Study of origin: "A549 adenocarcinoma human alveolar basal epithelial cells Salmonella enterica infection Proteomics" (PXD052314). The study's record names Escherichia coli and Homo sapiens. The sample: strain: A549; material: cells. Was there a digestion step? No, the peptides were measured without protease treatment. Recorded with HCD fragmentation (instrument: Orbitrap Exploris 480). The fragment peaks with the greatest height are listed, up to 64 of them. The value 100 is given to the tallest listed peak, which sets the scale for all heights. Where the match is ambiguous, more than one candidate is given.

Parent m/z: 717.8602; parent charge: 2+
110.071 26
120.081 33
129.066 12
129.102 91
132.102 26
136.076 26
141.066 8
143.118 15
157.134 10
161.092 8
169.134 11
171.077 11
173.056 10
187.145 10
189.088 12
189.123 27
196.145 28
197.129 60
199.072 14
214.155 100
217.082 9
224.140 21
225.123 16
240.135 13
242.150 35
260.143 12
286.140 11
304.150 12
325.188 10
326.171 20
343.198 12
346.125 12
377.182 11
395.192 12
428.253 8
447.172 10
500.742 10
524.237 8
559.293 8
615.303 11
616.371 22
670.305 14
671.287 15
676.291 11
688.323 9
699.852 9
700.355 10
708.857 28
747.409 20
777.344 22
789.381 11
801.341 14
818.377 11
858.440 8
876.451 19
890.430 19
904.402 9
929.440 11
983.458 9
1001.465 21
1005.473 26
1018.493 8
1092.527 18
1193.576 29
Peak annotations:
132.102 y1 +L
189.123 y2 +G
304.150 y3 +D
616.371 y6 +KAI
747.409 y7 +M
876.451 y8 +E
1092.527 y10 +SE
1193.576 y11 +T
242.150 b2 +QL
343.198 b3 +T
688.323 b6 +SEE
1018.493 b9 +MKA
286.140 y3-H2O
858.440 y8-H2O
224.140 b2-H2O
225.123 b2-NH3
325.188 b3-H2O
326.171 b3-NH3
670.305 b6-H2O
671.287 b6-NH3
801.341 b7-H2O
929.440 b8-H2O
1001.465 b9-NH3
500.742 b9-H2O++
214.155 a2
708.857 prec-H2O++
161.092 int(TS-CO)
171.077 int(TS-H2O)
173.056 int(DG)
189.088 int(TS)
199.072 int(SE-H2O)
217.082 int(SE)
260.143 int(MK)
346.125 int(SEE)
428.253 int(KAID)
447.172 int(TSEE)
Potential peptides:
1) QLTSEEMKAIDGL: very strong
Chemical formula: C60H103N15O23S | Theoretical neutral mass: 1433.7072 Da | Share of listed intensity explained: 55% | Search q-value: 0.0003